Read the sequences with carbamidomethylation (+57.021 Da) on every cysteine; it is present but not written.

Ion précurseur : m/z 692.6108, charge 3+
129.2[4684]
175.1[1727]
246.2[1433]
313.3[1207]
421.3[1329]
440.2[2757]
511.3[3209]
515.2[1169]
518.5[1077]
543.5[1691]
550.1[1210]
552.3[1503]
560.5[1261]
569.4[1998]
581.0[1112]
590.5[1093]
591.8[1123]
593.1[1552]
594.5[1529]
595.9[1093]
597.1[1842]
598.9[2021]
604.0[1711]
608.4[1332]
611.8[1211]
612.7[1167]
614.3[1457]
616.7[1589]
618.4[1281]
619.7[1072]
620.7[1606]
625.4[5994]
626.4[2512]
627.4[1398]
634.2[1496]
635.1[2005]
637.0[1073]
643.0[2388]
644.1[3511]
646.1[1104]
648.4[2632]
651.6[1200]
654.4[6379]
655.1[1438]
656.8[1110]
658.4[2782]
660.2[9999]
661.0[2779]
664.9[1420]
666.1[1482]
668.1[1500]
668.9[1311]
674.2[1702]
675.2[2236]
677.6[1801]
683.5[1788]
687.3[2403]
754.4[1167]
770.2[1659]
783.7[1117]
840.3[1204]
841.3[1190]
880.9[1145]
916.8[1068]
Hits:
#1 GNKHDDGTQS(+79.97)DSENAGAHR | moderate
#2 GNKHDDGT(+79.97)QSDSENAGAHR | very low
Too few site-determining ions to place the modification firmly.
Species: Homo sapiens
Neutral mass: 2074.811 Da
Fragment assignments for the leading candidate:
precursor-H3PO4(3+): 660.2
y6: 625.4
y5: 511.3
y4: 440.2
b11-H3PO4(2+): 569.4
y1: 175.1
b5: 552.3
b11(2+): 618.4
y7: 754.4
b14(2+): 783.7

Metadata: Source organism: Homo sapiens. The study tests whether targeted parallel reaction monitoring (PRM) can determine phosphorylation ratios of selected phosphosites (AHNAK, CAMK2D, EIF4B, EGFR) in formalin-fixed paraffin-embedded (FFPE) tissue as well as in fresh frozen (FF) tissue. Normal brain and glioblastoma tissues were processed in parallel as FF and FFPE, with stable isotope labelled peptide spikes and repeated processing and injections to assess reproducibility. Conditions of this sample: material: fresh frozen brain tissue; clinical group: normal brain. Recorded on Orbitrap Fusion Lumos. Low-resolution MS/MS; allow 0.5 m/z on fragment masses.